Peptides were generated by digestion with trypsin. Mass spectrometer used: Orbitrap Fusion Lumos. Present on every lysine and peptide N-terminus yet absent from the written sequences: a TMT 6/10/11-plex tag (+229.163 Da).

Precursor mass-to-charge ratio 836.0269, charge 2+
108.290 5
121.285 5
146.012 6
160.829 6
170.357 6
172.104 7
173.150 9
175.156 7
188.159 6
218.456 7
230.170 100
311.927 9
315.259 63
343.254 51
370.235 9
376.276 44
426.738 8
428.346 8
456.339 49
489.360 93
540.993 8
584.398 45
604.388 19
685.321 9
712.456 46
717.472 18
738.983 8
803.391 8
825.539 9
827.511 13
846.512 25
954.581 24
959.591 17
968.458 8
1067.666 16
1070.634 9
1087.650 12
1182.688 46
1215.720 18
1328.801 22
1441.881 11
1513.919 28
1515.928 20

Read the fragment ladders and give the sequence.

Precursor m/z = 836.0269, charge = 2+, neutral mass = 1670.039 Da.

The y ions, taken from the C-terminus, build up from water plus a proton (19.018):
y1 376.276: +357.258 = K(+229.16)
y2 489.360: +113.084 = L/I
y3 604.388: +115.028 = D
y4 717.472: +113.084 = L/I
y5 846.512: +129.040 = E
y6 959.591: +113.079 = L/I
y7 1087.650: +128.059 = Q
y8 1215.720: +128.070 = Q
y9 1328.801: +113.081 = L/I
From: last y ion; to: whole peptide (MH+); difference: 342.25 = L/I with the terminal +229.16

b ladder as read from the N-terminus, with a proton (1.007) as the base:
b1 343.254: +342.247 = L/I with the terminal +229.16
b2 456.339: +113.085 = L/I
b3 584.398: +128.059 = Q
b4 712.456: +128.058 = Q
b5 825.539: +113.083 = L/I
b6 954.581: +129.042 = E
b7 1067.666: +113.085 = L/I
b8 1182.688: +115.022 = D
Subtract the last b ion from the whole peptide (MH+, less water): 470.35 = a gap consistent with K(+229.16) + L/I

The match is ILQQIELDLK (calculated mass 1670.038 Da). The mass differences alone cannot distinguish L from I.

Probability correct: 99%
Marked peaks: y1 at 376.28, y2 at 489.36, y3 at 604.39, y4 at 717.47, y5 at 846.51, y6 at 959.59, y7 at 1087.65, y8 at 1215.72, y9 at 1328.80, b1 at 343.25, b2 at 456.34, b3 at 584.40, b4 at 712.46, b5 at 825.54, b6 at 954.58, b7 at 1067.67, b8 at 1182.69, y7-NH3 at 1070.63, a1 at 315.26, a2 at 428.35, precursor-NH3++ at 827.51, whole tag at 230.17